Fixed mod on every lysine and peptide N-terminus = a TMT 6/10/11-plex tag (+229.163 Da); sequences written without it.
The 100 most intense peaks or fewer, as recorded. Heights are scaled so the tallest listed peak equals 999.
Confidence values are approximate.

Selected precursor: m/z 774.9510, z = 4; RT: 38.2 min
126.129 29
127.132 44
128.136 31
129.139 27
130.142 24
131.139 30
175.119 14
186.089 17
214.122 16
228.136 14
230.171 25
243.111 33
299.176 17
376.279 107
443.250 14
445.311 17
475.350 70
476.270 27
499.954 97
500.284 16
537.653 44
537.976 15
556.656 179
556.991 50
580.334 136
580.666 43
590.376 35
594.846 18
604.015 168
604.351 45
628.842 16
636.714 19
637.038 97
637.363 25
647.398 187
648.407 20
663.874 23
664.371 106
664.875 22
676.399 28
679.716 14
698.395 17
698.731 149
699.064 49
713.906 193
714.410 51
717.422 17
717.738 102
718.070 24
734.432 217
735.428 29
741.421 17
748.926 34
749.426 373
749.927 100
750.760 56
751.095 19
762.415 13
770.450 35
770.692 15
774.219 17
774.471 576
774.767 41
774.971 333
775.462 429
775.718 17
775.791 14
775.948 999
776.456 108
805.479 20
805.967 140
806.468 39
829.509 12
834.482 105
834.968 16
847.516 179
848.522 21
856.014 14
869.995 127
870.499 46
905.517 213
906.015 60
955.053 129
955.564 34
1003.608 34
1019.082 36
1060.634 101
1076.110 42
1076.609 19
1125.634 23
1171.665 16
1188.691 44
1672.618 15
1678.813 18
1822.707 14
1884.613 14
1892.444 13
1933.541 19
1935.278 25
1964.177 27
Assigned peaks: 126.13 reporter ion, 127.13 reporter ion, 128.14 reporter ion, 129.14 reporter ion, 130.14 reporter ion, 131.14 reporter ion, 186.09 int(QG), 214.12 int(VN), 228.14 int(VQ), 230.17 tag ion, 243.11 int(QGG), 299.18 int(AVQ), 376.28 y1, 475.35 y2, 590.38 y3, 594.85 y10 2+, 647.40 y4, 648.41 y4 13C, 664.37 b8 2+, 664.88 b8 2+ 13C, 713.91 b9 2+, 714.41 b9 2+ 13C, 734.43 y5, 735.43 y5 13C, 749.43 b10 2+, 749.93 b10 2+ 13C, 770.45 precursor-H2O 4+, 770.69 precursor-NH3 4+, 805.97 b11 2+, 806.47 b11 2+ 13C, 829.51 y6-H2O, 834.48 b12 2+, 847.52 y6, 848.52 y6 13C, 870.00 b13 2+, 870.50 b13 2+ 13C, 905.52 b14 2+, 906.02 b14 2+ 13C, 955.05 b15 2+, 1003.61 y8, 1019.08 b16 2+, 1060.63 y9, 1076.11 b18 2+, 1076.61 b18 2+ 13C, 1125.63 b19 2+, 1171.67 y10-NH3, 1188.69 y10
Matches:
1. KDVNPDEAVAIGAAVQGGVLSGDVK - firm
Formula: C127[13C]12H233N32[15N]3O43
Matched intensity: 43%
Bonds covered: 17 of 24

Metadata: Peptides were generated by digestion with trypsin. The technique used to fragment the peptides was HCD.